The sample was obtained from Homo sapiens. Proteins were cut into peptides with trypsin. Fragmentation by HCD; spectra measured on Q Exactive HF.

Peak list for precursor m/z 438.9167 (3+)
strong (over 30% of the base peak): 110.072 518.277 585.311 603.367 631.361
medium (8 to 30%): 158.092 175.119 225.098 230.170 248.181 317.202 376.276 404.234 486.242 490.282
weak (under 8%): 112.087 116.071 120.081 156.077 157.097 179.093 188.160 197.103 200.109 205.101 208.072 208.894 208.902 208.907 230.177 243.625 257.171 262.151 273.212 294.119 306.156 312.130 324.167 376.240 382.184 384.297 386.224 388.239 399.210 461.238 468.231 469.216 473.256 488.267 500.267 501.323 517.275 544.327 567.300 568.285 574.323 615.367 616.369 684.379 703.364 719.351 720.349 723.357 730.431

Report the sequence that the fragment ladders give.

Neutral precursor mass: 1313.728 Da, from m/z 438.9167 at charge 3+.

The y series goes from the C-terminus, and its starting value is water plus a proton (19.018):
y1 175.119: +156.101 = R
y2 262.151: +87.032 = S
y3 399.210: +137.059 = H
y4 486.242: +87.032 = S
y5 585.311: +99.069 = V
y6 684.379: +99.068 = V
Final y -> MH+: 630.36 = a gap, not read here

b series | from N-terminus | start H+ (1.007):
b1 317.202: +316.195 = S with the terminal +229.16
b2 404.234: +87.032 = S
b3 518.277: +114.043 = N
b4 631.361: +113.084 = L/I
b5 730.431: +99.070 = V

Calculated mass 1313.725 Da; matched peptide [TMT6plex]-SSNLVVSHSR. The steps do not tell L from I, so the letters chosen there are not shown by the ladders.

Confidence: confident
Interpreted peaks: imm(H) = 110.072, imm(R-NH3) = 112.087, y1-NH3 = 158.092, y1 = 175.119, internal SH-CO = 197.103, y3++ = 200.109, internal SH = 225.098, cleaved tag = 230.170, y4++ = 243.625, y2 = 262.151, internal SHS-H2O = 294.119, internal VSH-H2O = 306.156, internal SHS = 312.130, b1 = 317.202, internal VSH = 324.167, a2 = 376.240, y3-NH3 = 382.184, b2-H2O = 386.224, y3 = 399.210, b2 = 404.234, y4-H2O = 468.231, y4-NH3 = 469.216, y4 = 486.242, a3 = 490.282, b3-H2O = 500.267, b3 = 518.277, y5-H2O = 567.300, y5-NH3 = 568.285, y5 = 585.311, a4 = 603.367, b4 = 631.361, y6 = 684.379, b5 = 730.431